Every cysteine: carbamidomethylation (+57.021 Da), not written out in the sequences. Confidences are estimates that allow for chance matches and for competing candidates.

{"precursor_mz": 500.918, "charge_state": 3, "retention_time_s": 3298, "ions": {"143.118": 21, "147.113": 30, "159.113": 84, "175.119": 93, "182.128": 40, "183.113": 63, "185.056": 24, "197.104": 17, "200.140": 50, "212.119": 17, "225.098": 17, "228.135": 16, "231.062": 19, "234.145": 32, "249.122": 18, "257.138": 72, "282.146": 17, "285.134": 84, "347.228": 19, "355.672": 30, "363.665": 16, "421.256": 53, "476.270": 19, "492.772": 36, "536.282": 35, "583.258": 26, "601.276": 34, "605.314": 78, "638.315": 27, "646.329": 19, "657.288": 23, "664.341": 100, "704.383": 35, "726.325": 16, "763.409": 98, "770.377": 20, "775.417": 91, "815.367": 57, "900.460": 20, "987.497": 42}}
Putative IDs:
1. HFTQSHVQDFVR: very strong
PTMs: none
Elemental formula: C67H97N21O19
Calculated monoisotopic mass: 1499.7270 Da
Explained intensity: 45%
Cleavages seen: 8 of 11
Neutral mass: 1499.732 Da
Order taken from the database: H1-F2, T3-Q4, F10-V11
Annotated peaks: {"y5": 664.341, "y6": 763.409, "y1": 175.119, "b2": 285.134, "a2": 257.138, "y3": 421.256, "y8": 987.497, "y4": 536.282, "b5": 601.276, "b5-H2O": 583.258, "y7": 900.460, "y5-H2O": 646.329, "int FT": 249.122, "int SH-CO": 197.104, "int SH": 225.098}
Probably mixed in: QVAVEELSK (2+), giving y1 147.113, b2 228.135, y2 234.145, y3 347.228, y4 476.270, y5 605.314, y6 704.383, y7 775.417

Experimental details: The sample material stems from Rattus norvegicus. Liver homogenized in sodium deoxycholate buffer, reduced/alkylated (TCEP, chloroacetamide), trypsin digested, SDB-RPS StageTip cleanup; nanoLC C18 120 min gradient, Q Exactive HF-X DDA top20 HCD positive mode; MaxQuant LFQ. Sample details: strain: Sprague-Dawley; material: liver; treatment: none (standard diet alone); dose: 0 mg/kg body weight; medium: standard diet; time: 12 weeks. The proteins had been digested by trypsin. The peptide ions were fragmented by HCD.